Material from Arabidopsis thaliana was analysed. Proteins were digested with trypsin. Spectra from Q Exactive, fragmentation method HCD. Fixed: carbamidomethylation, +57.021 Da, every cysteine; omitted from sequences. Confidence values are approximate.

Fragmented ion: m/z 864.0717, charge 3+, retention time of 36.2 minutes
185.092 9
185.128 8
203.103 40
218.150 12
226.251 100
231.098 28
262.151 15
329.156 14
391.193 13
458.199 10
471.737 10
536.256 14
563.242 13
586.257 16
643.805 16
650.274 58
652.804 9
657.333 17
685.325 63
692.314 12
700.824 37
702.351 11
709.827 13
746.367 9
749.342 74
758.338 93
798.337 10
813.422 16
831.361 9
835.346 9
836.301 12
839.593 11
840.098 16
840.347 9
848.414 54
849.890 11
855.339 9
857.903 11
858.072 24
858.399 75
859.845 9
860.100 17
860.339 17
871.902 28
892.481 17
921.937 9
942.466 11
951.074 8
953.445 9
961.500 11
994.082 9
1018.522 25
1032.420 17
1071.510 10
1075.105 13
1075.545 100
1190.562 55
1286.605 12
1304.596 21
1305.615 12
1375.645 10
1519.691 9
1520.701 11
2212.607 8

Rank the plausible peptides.
1. RGDEQVKEESGANN(deam)GGLVVSGDESR	0.99

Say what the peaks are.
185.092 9 n/a
185.128 8 n/a
203.103 40 n/a
218.150 12 n/a
226.251 100 n/a
231.098 28 n/a
262.151 15 y2
329.156 14 b3
391.193 13 y3
458.199 10 b4
471.737 10 b8^2+
536.256 14 b9^2+
563.242 13 y5
586.257 16 b5
643.805 16 b12^2+
650.274 58 y6
652.804 9 y13^2+
657.333 17 a6
685.325 63 b6
692.314 12 b13-17^2+
700.824 37 b13^2+
702.351 11 n/a
709.827 13 n/a
746.367 9 n/a
749.342 74 y7
758.338 93 b14^2+
798.337 10 n/a
813.422 16 b7
831.361 9 n/a
835.346 9 n/a
836.301 12 n/a
839.593 11 n/a
840.098 16 n/a
840.347 9 n/a
848.414 54 y8
849.890 11 n/a
855.339 9 n/a
857.903 11 n/a
858.072 24 precursor-18^3+
858.399 75 precursor-17^3+
859.845 9 n/a
860.100 17 n/a
860.339 17 n/a
871.902 28 b17^2+
892.481 17 n/a
921.937 9 n/a
942.466 11 b8
951.074 8 n/a
953.445 9 y19^2+
961.500 11 y9
994.082 9 n/a
1018.522 25 y10
1032.420 17 n/a
1071.510 10 b9
1075.105 13 n/a
1075.545 100 y11
1190.562 55 y12
1286.605 12 b12
1304.596 21 y13
1305.615 12 n/a
1375.645 10 y14
1519.691 9 y16
1520.701 11 y16 13C
2212.607 8 n/a

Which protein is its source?
DNA gyrase subunit A, chloroplastic/mitochondrial (GYRA, Q9CAF6), residues 76 to 100 (other genes whose proteins hold it: 1).

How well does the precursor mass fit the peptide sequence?
The error is +1.2 ppm, given a calculated m/z of 864.0707.

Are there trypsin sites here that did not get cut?
After R1 and K7; 2 in total.